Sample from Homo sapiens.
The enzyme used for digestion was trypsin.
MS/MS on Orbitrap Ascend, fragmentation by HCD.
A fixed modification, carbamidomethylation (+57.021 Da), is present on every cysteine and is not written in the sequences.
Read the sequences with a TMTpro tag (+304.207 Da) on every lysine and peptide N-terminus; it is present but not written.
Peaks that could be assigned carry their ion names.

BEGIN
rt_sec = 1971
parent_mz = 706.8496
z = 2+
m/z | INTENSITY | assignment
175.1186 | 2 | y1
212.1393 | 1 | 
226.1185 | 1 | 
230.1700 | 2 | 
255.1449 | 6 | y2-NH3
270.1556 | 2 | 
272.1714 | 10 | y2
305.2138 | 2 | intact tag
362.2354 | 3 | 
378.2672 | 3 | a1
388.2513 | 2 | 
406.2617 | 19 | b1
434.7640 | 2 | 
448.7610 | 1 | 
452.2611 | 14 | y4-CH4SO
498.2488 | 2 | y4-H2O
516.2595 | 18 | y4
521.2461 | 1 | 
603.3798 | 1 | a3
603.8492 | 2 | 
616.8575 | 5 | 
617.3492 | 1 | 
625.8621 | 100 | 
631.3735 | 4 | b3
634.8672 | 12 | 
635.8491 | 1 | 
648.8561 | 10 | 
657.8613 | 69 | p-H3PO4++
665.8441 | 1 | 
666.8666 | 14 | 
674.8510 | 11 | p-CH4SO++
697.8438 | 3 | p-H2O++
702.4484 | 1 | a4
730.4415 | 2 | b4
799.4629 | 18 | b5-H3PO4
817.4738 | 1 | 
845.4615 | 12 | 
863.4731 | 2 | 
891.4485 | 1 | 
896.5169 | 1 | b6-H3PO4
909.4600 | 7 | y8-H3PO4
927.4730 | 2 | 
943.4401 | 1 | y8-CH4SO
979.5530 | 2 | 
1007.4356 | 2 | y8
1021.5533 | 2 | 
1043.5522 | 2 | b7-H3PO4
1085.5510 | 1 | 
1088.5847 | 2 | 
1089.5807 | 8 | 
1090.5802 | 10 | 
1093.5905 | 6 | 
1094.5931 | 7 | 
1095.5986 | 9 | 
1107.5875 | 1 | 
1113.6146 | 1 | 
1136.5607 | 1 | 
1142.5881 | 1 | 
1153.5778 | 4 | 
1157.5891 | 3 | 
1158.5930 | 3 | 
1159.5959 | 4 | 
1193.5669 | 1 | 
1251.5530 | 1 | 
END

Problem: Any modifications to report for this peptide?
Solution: Yep: phosphorylation on S5 and oxidation on M7.

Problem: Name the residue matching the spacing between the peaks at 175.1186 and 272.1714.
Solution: Gap: 97.0528 | Match: proline (P) | Residue mass: 97.0528

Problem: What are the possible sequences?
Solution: TPQVS(ph)PM(ox)PR
Probability correct: 99%

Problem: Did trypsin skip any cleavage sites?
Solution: Missed sites: 0.

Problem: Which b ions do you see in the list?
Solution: b1, b3 and b4.